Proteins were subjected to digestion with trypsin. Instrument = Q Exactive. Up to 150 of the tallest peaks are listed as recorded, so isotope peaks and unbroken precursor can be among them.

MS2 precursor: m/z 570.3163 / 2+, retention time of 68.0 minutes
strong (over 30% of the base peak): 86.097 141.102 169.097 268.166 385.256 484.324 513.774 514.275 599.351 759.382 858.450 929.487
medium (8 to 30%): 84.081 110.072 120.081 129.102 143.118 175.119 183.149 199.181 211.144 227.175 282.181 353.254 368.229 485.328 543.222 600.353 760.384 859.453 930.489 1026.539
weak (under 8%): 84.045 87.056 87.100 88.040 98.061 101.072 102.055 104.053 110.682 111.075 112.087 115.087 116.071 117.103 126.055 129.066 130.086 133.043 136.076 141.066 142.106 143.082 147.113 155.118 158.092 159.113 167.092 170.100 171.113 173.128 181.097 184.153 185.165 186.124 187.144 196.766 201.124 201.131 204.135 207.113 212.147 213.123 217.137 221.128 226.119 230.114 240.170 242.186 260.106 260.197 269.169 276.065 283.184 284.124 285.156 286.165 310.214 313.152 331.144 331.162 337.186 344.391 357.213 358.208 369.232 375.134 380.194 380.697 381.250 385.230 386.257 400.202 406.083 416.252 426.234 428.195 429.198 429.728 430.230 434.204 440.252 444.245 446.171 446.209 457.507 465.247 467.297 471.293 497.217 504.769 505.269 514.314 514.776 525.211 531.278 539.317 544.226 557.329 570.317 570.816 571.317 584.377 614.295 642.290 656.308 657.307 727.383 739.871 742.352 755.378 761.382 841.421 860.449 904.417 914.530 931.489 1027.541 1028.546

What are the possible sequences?
IPAVC(cam)DVPLR (prob. 0.99)

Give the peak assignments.
imm. L/I = 86.10, imm. L/I isotope = 87.10, imm. D = 88.04, imm. R-NH3 = 112.09, imm. C(cam) = 133.04, int(PA-CO) = 141.10, int(PA-CO) isotope = 142.11, int(AV-CO) = 143.12, y1-NH3+ = 158.09, int(PA) = 169.10, int(PA) isotope = 170.10, int(AV) = 171.11, y1+ = 175.12, a2+ = 183.15, a2+ isotope = 184.15, b2+ = 211.14, b2+ isotope = 212.15, int(VC(cam)) = 260.11, int(PAV) = 268.17, int(PAV) isotope = 269.17, int(C(cam)D) = 276.07, b3+ = 282.18, b3+ isotope = 283.18, int(VPL) = 310.21, int(AVC(cam)) = 331.14, a4+ = 353.25, y3-NH3+ = 368.23, y3-NH3+ isotope = 369.23, int(VC(cam)D) = 375.13, y6++ = 380.19, y6++ isotope = 380.70, b4+ = 381.25, y3+ = 385.26, y3+ isotope = 386.26, int(PAVC(cam)) = 428.20, int(PAVC(cam)) isotope = 429.20, y7++ = 429.73, y7++ isotope = 430.23, int(AVC(cam)D) = 446.17, y8++ = 465.25, y4-NH3+ = 467.30, y4+ = 484.32, y4+ isotope = 485.33, y9-H2O++ = 504.77, y9++ = 513.77, y9++ isotope = 514.28, y9++ 2nd isotope = 514.78, int(PAVC(cam)D) = 543.22, int(PAVC(cam)D) isotope = 544.23, parent++ = 570.32, parent++ isotope = 570.82, parent++ 2nd isotope = 571.32, y5+ = 599.35, y5+ isotope = 600.35, int(PAVC(cam)DV) = 642.29, b6+ = 656.31, b6+ isotope = 657.31, a7+ = 727.38, y6-NH3+ = 742.35, b7+ = 755.38, y6+ = 759.38, y6+ isotope = 760.38, y6+ 2nd isotope = 761.38, y7-NH3+ = 841.42, y7+ = 858.45, y7+ isotope = 859.45, y7+ 2nd isotope = 860.45, y8+ = 929.49, y8+ isotope = 930.49, y8+ 2nd isotope = 931.49, y9+ = 1026.54, y9+ isotope = 1027.54, y9+ 2nd isotope = 1028.55

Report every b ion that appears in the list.
b2, b3, b4, b6 and b7.

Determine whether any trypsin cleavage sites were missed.
None present.